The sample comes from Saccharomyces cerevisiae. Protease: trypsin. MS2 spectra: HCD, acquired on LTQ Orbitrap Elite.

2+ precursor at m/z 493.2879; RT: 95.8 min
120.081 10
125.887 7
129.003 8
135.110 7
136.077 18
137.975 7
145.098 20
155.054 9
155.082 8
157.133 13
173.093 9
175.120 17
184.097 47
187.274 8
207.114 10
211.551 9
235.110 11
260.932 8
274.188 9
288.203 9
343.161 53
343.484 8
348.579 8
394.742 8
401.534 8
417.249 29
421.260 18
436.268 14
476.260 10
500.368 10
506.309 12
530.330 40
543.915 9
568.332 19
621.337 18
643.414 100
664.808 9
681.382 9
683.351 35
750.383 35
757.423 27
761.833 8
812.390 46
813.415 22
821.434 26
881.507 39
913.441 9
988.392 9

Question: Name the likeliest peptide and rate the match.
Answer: NK(+100.02)LIEIR
Reliability: very strong, 99%
Runners-up: none

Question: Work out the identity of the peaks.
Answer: y1 = 175.12, y2 = 288.20, b2 = 343.16, y3 = 417.25, y6²⁺ = 436.27, y4 = 530.33, y5 = 643.41

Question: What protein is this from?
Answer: Mitochondrial distribution and morphology protein 38 (MDM38, Q08179), residues 181 to 187.

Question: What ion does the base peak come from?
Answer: Peak m/z 643.414 -> y5: the last 5 residues (LIEIR), charge 1+.

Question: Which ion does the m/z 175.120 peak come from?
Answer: For m/z 175.120, the assignment is y1: the last residue (R), charge 1+.

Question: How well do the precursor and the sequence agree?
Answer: The deviation from the calculated m/z of 493.2875 is +0.9 ppm.